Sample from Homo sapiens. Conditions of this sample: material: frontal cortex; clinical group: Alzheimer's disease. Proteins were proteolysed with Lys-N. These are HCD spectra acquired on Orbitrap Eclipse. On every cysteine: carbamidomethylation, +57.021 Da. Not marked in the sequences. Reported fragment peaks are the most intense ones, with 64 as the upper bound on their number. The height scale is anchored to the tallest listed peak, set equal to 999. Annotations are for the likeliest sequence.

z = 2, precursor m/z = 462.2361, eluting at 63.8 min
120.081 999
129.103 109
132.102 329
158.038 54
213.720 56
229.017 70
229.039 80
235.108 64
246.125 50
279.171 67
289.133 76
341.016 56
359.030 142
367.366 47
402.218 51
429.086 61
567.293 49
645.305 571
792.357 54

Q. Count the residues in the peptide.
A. Peptide length = 7 residues.

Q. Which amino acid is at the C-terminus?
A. L/I, leucine or isoleucine.

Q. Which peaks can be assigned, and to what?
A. 132.102 y1, 279.171 y2, 289.133 b2, 402.218 b3, 645.305 b5, 120.081 imm F

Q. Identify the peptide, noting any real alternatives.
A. KCIQDFL
Assignment confidence: 0.95
Lower-ranked matches: none

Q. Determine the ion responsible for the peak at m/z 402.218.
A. m/z 402.218 represents b3, namely the first 3 residues (KCI), charge 1+.

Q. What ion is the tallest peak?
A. The peak at m/z 120.081 is imm F: the immonium ion of phenylalanine.